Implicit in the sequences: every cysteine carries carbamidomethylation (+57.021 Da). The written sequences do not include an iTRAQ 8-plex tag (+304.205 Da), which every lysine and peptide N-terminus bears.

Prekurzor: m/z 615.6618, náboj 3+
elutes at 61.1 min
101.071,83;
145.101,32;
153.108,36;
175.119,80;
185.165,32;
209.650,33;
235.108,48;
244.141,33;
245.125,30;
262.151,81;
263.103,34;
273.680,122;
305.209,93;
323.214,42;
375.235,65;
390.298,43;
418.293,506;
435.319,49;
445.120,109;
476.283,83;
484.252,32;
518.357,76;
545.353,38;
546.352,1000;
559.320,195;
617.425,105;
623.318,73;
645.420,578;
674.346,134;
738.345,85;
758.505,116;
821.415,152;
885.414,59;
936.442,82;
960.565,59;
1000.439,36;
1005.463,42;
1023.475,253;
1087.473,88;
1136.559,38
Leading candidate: LQVISDFDM[+15.9949]TLSR
Confidence in the match: very high
Next best: nothing close
PTMs: oxidation on M9; Monoisotopic mass: 1843.9657 Da; Share of listed intensity explained: 88%
Assignments: {"immonium Q": 101.07, "y(1)": 175.12, "internal-DF-CO": 235.11, "y(2)-H2O": 244.14, "y(2)-NH3": 245.13, "y(2)": 262.15, "internal-DF": 263.10, "whole tag": 305.21, "y(3)": 375.24, "a(1)": 390.30, "b(1)": 418.29, "y(4)": 476.28, "a(2)": 518.36, "b(2)": 546.35, "y(5)-CH4SO": 559.32, "a(3)": 617.43, "y(5)": 623.32, "b(3)": 645.42, "y(6)-CH4SO": 674.35, "y(6)": 738.35, "b(4)": 758.51, "y(7)-CH4SO": 821.42, "y(7)": 885.41, "y(8)-CH4SO": 936.44, "b(6)": 960.57, "y(8)": 1000.44, "y(9)-CH4SO": 1023.48, "y(9)": 1087.47, "y(10)-CH4SO": 1136.56}

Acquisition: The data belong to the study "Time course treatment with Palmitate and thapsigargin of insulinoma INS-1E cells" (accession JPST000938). Species sampled: Rattus rattus. Conditions of this sample: material: INS-1E insulinoma cells; strain: INS-1E. Cleavage enzyme: trypsin. Acquired on LTQ Orbitrap Velos with HCD.